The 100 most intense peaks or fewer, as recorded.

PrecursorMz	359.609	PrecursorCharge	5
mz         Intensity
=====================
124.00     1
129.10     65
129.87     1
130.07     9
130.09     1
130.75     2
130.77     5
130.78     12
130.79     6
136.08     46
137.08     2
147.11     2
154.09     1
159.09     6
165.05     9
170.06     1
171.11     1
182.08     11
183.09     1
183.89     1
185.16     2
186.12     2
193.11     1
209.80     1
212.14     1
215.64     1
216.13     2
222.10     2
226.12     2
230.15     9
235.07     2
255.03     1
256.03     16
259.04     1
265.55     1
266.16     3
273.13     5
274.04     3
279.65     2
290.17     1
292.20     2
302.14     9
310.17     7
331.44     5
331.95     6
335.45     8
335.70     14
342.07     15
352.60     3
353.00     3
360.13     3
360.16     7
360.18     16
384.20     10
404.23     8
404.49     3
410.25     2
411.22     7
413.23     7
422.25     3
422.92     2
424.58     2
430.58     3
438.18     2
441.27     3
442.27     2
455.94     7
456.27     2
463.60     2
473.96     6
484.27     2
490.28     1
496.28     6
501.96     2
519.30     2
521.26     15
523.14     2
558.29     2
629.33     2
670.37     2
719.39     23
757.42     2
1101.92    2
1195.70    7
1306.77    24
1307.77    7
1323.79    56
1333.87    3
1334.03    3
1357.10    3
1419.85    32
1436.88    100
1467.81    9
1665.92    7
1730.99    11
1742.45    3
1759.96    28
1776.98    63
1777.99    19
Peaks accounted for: y1+ = 182.08; y2+ = 310.17; y3+ = 411.22; y4+ = 558.29; y4++ = 279.65; y5+ = 629.33; y6+ = 757.42; y10+++ = 410.25; y11+++ = 455.94; y13+ = 1665.92; b8++ = 519.30; b2-NH3+ = 226.12; b12-NH3+ = 1467.81; imm(Y) = 136.08; imm(W) = 159.09; imm(Y) 13C = 137.08; y1+ 13C = 183.09; y11+++ 13C = 456.27
Leading candidate: KNWHKSKKKAFTKY, 90%
Theoretical neutral mass: 1793.0101 Da
Backbone bonds with an ion: 9 of 13
Source protein: Large ribosomal subunit protein uL3 (RPL3, P39023)
Residues: 120-133
Measured neutral mass: 1793.009 Da
Order not shown by the fragments: N2-W3, K5-K8

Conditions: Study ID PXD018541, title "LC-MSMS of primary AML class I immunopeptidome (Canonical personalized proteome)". The material is from Homo sapiens. The sample: material: leukemic blasts; clinical group: acute myeloid leukemia; extract: MHC class I peptides. No protease was used to prepare these peptides. The data come from Q Exactive HF.